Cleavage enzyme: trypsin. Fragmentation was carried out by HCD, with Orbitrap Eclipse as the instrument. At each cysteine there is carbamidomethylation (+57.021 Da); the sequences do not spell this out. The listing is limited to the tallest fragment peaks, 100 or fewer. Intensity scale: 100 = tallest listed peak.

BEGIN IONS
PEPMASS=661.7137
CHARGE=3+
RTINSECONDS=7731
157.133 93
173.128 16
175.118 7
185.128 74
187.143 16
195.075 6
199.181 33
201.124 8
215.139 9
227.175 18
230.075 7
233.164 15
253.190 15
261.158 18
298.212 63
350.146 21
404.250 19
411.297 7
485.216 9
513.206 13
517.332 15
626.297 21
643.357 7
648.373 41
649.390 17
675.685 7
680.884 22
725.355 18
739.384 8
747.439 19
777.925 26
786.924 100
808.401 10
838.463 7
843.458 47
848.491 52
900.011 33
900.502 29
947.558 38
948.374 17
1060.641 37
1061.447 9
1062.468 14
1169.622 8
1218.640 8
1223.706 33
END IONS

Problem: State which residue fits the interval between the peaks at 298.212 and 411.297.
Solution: The step is 113.085; leucine or isoleucine (L/I) has residue mass 113.084 and matches it.

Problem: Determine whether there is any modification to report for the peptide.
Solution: The answer is no.

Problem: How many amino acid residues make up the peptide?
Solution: 18 residues in total.

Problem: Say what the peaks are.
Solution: {"y_14 2+": 786.924, "a_2": 157.133, "b_2": 185.128, "b_3": 298.212, "y_8": 848.491, "y_15 2+": 843.458, "y_6": 648.373, "y_9": 947.558, "y_10": 1060.641, "y_11": 1223.706, "internal LL-CO": 199.181, "y_16 2+": 900.011, "y_14-H2O 2+": 777.925, "y_12 2+": 680.884, "internal PDH": 350.146, "y_4": 404.250, "y_7": 747.439, "internal LL": 227.175, "internal PDHYLV": 725.355, "internal VT-CO": 173.128, "y_5": 517.332, "internal PDHY": 513.206, "internal VT": 201.124, "b_4": 411.297}

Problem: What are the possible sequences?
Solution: ALLLPDHYLVTVMLSGIK - 99%

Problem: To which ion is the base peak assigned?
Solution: m/z 786.924 is assigned as y_14 2+, that is, the last 14 residues (PDHYLVTVMLSGIK), charge 2+.

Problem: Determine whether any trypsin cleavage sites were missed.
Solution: Missed cleavages: none.

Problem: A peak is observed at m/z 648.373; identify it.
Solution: m/z 648.373: y_6, the last 6 residues (MLSGIK), charge 1+.

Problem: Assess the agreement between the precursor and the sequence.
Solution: The calculated m/z equals 661.7164; accordingly, the error equals -4.1 ppm.